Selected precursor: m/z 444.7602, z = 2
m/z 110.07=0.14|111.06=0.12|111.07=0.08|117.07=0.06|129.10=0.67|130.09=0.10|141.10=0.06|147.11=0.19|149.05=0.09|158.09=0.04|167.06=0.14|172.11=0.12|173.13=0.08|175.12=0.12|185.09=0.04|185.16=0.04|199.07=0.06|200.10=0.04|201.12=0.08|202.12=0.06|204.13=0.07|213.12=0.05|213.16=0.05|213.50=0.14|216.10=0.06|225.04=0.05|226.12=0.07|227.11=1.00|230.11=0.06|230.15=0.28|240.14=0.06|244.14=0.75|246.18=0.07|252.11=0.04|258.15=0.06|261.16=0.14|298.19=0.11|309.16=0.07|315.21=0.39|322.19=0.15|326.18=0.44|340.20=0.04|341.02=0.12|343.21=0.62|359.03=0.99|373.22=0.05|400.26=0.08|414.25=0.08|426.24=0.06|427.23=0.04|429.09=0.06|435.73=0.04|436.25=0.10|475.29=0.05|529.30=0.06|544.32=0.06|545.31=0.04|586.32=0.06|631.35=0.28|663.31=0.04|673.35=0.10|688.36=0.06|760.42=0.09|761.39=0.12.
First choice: KTAEVNVK - medium
Observed mass: 887.506 Da
What each peak is: 147.11 y1; 246.18 y2; 760.42 y7; 230.15 b2; 529.30 b5; 129.10 y1-H2O; 130.09 y1-NH3; 213.12 b2-NH3; 436.25 p-NH3++

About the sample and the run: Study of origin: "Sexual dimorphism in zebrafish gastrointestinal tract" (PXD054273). Source species: Danio rerio. Recorded for this sample: material: gastrointestinal tract. Proteolysis was carried out with trypsin. Instrument: Q Exactive HF, HCD.